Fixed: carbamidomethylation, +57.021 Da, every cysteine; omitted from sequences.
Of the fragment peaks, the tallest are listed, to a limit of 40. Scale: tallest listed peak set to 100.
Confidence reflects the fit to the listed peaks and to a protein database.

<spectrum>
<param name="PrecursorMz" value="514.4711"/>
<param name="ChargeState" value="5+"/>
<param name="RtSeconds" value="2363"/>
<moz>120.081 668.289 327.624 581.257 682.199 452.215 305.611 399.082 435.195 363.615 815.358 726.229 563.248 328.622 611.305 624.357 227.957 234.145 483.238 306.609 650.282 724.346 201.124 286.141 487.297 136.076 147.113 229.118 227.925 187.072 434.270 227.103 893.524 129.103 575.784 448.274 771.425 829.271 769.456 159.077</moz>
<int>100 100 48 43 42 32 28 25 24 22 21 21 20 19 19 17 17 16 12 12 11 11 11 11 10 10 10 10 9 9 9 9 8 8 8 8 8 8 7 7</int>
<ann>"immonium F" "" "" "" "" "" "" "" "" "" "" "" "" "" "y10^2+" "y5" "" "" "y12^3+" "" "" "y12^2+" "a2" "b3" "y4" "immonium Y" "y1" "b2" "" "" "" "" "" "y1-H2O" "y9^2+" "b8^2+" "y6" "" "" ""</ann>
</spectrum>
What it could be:
1. VEGLVQRLPEPEAESYFHSRPK, probability 0.90
Modifications: none
Elemental formula: C115H178N32O35
Bond coverage: 10 of 21
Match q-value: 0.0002
Neutral mass: 2567.319 Da

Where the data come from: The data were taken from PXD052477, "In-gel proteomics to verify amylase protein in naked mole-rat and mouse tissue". The study's record names Mus musculus and Heterocephalus glaber. Conditions of this sample: extract: in-gel tryptic digest. Peptides were generated by digestion with trypsin. Instrument and fragmentation method: Orbitrap Exploris 480, HCD.